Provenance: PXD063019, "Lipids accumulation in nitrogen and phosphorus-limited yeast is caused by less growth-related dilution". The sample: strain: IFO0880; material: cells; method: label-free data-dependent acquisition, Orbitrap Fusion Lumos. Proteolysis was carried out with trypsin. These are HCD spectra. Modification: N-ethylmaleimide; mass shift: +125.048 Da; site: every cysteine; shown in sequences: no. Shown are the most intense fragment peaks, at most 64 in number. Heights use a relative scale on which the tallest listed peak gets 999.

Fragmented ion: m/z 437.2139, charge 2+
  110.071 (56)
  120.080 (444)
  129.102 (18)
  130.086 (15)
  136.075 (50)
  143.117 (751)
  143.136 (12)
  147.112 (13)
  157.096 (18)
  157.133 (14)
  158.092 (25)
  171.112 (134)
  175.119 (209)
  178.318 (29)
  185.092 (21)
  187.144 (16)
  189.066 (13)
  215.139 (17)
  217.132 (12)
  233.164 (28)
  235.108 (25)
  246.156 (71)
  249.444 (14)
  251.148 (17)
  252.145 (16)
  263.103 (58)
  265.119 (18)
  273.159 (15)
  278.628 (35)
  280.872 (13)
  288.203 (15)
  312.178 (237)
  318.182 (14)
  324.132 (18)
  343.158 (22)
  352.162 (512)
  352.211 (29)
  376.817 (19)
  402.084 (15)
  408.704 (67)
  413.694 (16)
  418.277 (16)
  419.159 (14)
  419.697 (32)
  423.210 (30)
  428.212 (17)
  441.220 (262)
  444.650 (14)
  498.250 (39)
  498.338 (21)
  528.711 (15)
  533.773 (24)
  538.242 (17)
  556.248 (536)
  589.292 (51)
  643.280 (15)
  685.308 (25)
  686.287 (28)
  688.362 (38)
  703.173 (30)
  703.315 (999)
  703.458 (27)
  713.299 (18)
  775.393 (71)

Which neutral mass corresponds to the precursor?
The calculation (m/z − 1.00728) × 2 returns 872.413 Da.

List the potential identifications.
GLFDEHR
P(correct): 0.99

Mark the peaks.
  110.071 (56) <immonium H>
  120.080 (444) <immonium F>
  129.102 (18) <?>
  130.086 (15) <?>
  136.075 (50) <?>
  143.117 (751) <a2>
  143.136 (12) <?>
  147.112 (13) <?>
  157.096 (18) <?>
  157.133 (14) <?>
  158.092 (25) <y1-NH3>
  171.112 (134) <b2>
  175.119 (209) <y1>
  178.318 (29) <?>
  185.092 (21) <?>
  187.144 (16) <?>
  189.066 (13) <?>
  215.139 (17) <?>
  217.132 (12) <?>
  233.164 (28) <?>
  235.108 (25) <internal FD-CO>
  246.156 (71) <?>
  249.444 (14) <?>
  251.148 (17) <?>
  252.145 (16) <?>
  263.103 (58) <internal FD>
  265.119 (18) <?>
  273.159 (15) <?>
  278.628 (35) <y4^2+>
  280.872 (13) <?>
  288.203 (15) <?>
  312.178 (237) <y2>
  318.182 (14) <b3>
  324.132 (18) <?>
  343.158 (22) <y5-H2O^2+>
  352.162 (512) <y5^2+>
  352.211 (29) <?>
  376.817 (19) <?>
  402.084 (15) <?>
  408.704 (67) <y6^2+>
  413.694 (16) <?>
  418.277 (16) <?>
  419.159 (14) <?>
  419.697 (32) <?>
  423.210 (30) <y3-H2O>
  428.212 (17) <prec-H2O^2+>
  441.220 (262) <y3>
  444.650 (14) <?>
  498.250 (39) <?>
  498.338 (21) <?>
  528.711 (15) <?>
  533.773 (24) <?>
  538.242 (17) <y4-H2O>
  556.248 (536) <y4>
  589.292 (51) <?>
  643.280 (15) <?>
  685.308 (25) <y5-H2O>
  686.287 (28) <y5-NH3>
  688.362 (38) <?>
  703.173 (30) <?>
  703.315 (999) <y5>
  703.458 (27) <?>
  713.299 (18) <?>
  775.393 (71) <?>

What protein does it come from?
General negative regulator of transcription subunit 1 (Rt10032_c17g5878, A0A511KNE0, Rhodotorula toruloides), residues 1342 to 1348 (other genes whose proteins hold it: 2).

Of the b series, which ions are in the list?
b2 and b3.

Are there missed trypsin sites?
None.

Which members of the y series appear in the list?
y1, y2, y3, y4, y5 and y6.